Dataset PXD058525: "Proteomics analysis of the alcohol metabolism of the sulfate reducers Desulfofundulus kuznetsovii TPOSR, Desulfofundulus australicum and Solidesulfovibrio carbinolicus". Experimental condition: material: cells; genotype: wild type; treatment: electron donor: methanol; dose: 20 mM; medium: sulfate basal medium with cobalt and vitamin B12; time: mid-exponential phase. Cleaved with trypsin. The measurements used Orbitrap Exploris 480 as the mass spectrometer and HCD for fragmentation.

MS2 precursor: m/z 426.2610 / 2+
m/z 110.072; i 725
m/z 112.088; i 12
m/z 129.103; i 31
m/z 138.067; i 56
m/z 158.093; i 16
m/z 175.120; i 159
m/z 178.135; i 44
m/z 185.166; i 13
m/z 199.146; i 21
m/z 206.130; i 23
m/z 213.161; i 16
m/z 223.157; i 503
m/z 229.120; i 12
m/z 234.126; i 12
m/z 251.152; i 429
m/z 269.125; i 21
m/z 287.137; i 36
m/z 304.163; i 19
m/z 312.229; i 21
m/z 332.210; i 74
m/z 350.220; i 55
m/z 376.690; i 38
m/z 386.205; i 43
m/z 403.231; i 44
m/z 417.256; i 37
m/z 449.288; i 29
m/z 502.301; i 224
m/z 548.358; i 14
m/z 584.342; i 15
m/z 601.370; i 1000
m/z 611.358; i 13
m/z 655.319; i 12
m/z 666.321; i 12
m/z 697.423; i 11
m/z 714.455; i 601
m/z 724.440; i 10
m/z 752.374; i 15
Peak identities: y1 175.12, y2 304.16, y3 403.23, y4 502.30, y5 601.37, y6 714.46, b2 251.15, b3 350.22, b4 449.29, b5 548.36, y1-17 158.09, y2-17 287.14, y3-17 386.21, y5-17 584.34, y6-17 697.42, b3-18 332.21, a2 223.16, precursor-18^2 417.26, int LV-28 185.17, int VV 199.15, int LV 213.16, int VE 229.12, int LVV 312.23, H immonium 110.07, R-17 immonium 112.09
Candidate peptides:
1) HLVVVER (prob. 0.99)
Modifications: none; Molecular formula: C38H66N12O10; Monoisotopic mass: 850.5025 Da; Mass error: +5.8 ppm; Share of listed intensity explained: 94%; Backbone bonds with an ion: 6 of 6; Source protein: Phosphohydrolase (C3Y92_14415, A0A4P6HQD4); Position in protein: 288-294